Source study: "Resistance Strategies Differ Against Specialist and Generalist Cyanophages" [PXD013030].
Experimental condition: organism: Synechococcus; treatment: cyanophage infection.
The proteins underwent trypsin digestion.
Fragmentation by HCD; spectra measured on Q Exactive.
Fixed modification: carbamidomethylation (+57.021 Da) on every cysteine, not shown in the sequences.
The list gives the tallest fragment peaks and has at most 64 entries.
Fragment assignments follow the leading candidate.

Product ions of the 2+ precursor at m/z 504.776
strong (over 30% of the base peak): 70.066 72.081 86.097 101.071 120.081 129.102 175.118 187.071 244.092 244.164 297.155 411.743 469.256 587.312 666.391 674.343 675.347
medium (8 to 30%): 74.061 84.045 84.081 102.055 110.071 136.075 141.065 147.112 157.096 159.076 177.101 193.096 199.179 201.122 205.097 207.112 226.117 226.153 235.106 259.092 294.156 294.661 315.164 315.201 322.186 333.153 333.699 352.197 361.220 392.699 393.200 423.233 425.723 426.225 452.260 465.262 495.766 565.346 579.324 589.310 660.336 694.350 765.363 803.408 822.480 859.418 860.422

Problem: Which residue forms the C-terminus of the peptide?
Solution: Lysine, symbol K.

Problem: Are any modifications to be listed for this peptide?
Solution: None.

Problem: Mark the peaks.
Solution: 70.066 Imm-P | 72.081 Imm-V | 74.061 Imm-T | 84.081 Imm-K-NH3 | 86.097 Imm-L/I | 110.071 Imm-H | 129.102 y1-H2O | 147.112 y1 | 157.096 internal GV | 159.076 a2 | 187.071 b2 | 201.122 internal VT | 226.153 y2-H2O | 244.092 b3 | 244.164 y2 | 315.201 y3 | 322.186 internal LHA | 333.699 y6++ | 352.197 internal TLH | 411.743 y8++ | 423.233 internal TLHA | 452.260 y4 | 469.256 y9++ | 495.766 precursor-H2O++ | 565.346 y5 | 666.391 y6 | 694.350 b7 | 822.480 y8

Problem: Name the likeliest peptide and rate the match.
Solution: ADGVTLHAPK (99%)
Probably mixed in: FGQSPESVR, 2+, precursor 503.75. Ions: 175.118 y1 | 205.097 b2 | 333.153 b3 | 361.220 y3 | 587.312 y5 | 674.343 y6 | 859.418 y8